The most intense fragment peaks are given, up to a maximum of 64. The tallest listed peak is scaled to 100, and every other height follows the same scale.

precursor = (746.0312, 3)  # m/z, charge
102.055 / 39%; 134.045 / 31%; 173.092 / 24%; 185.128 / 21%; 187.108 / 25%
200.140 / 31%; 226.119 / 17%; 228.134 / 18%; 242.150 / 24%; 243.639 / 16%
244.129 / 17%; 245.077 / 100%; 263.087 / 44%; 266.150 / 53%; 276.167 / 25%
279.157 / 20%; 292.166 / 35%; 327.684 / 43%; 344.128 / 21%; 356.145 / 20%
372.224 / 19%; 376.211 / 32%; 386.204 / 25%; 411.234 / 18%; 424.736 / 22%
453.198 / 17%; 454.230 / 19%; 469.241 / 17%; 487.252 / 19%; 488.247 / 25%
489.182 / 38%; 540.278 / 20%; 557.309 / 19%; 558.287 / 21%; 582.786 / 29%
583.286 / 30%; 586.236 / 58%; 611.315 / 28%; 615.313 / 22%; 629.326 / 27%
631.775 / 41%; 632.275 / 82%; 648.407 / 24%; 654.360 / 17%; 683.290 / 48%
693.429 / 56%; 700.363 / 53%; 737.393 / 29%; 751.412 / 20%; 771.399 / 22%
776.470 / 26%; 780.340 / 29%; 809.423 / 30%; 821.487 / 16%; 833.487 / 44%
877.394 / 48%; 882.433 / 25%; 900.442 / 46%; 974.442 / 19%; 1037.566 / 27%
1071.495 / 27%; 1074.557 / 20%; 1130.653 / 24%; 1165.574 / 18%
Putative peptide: TAATAAAAAAEPPAPPPPPPPEED 0.99
Precursor mass error: +1.0 ppm
Residues whose order the peaks leave open: T1-A2, T4-A6, P12-A14, P21-E22
Fragment assignments:
  102.055 immonium E
  134.045 y1
  173.092 b2
  226.119 b3-H2O
  244.129 b3
  245.077 y2-H2O
  263.087 y2
  266.150 int PPA
  292.166 int PPP
  356.145 int PEE
  453.198 int PPEE
  469.241 b6-H2O
  487.252 b6
  489.182 y4
  540.278 b7-H2O
  557.309 int PPAPPP
  558.287 b7
  586.236 y5
  611.315 b8-H2O
  615.313 int PPPPPE
  629.326 b8
  683.290 y6
  700.363 b9
  771.399 b10
  780.340 y7
  877.394 y8
  882.433 b11-H2O
  900.442 b11
  974.442 y9
  1071.495 y10
  1165.574 b14

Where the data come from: Source organism: Homo sapiens. Sample conditions: material: cells; strain: 143B.TK- and its rho0 derivative (mixed); method: SILAC labelling, Q Exactive; silac mix: rho0 cells versus parental 143B.TK- cells. Frag. method: HCD.